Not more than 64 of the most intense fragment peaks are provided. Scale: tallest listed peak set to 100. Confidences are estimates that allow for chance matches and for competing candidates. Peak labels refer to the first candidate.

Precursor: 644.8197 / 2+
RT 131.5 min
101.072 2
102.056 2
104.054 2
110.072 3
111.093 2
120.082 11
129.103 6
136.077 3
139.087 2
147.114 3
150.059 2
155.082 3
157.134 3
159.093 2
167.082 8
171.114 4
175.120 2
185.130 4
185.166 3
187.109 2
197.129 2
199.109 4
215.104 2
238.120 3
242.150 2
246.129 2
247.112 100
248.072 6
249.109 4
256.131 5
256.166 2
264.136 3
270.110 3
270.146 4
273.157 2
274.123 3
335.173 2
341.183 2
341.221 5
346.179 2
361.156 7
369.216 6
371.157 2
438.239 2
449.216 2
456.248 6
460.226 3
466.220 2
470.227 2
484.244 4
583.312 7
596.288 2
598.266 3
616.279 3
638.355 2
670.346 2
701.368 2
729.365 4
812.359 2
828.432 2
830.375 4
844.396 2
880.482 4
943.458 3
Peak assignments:
150.059,y1
247.112,y2
346.179,y3
215.104,b2
470.227,b5
583.312,b6
670.346,b7
830.375,b8
943.458,b9
812.359,b8-H2O
187.109,a2
171.114,internal GL
197.129,internal VP
199.109,internal PT
238.120,internal PTG-H2O
246.129,internal C[+57.0215]I-CO
248.072,internal SC[+57.0215]
256.131,internal PTG
274.123,internal C[+57.0215]I
361.156,internal LSC[+57.0215]
369.216,internal PTGL
371.157,internal DPTG
456.248,internal PTGLS
460.226,internal SC[+57.0215]IV
616.279,internal PTGLSC[+57.0215]
104.054,M immonium
Ranked matches:
1. VDPTGLSC[+57.0215]IVPM - secure
Modified residues: carbamidomethylation on C8
Calculated monoisotopic mass: 1287.6203 Da
Error: +3.5 ppm
Share of listed intensity explained: 61%
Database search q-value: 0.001
Taxon: Candida albicans
Residues the ladder does not order: V1-D2, P3-G5

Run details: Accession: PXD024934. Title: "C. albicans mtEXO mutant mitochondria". This sample is of Candida albicans origin. Sample conditions: material: isolated mitochondria; extract: FASP trypsin digest. Protein cleavage by trypsin. Instrument: LTQ Orbitrap Elite; fragmentation: HCD.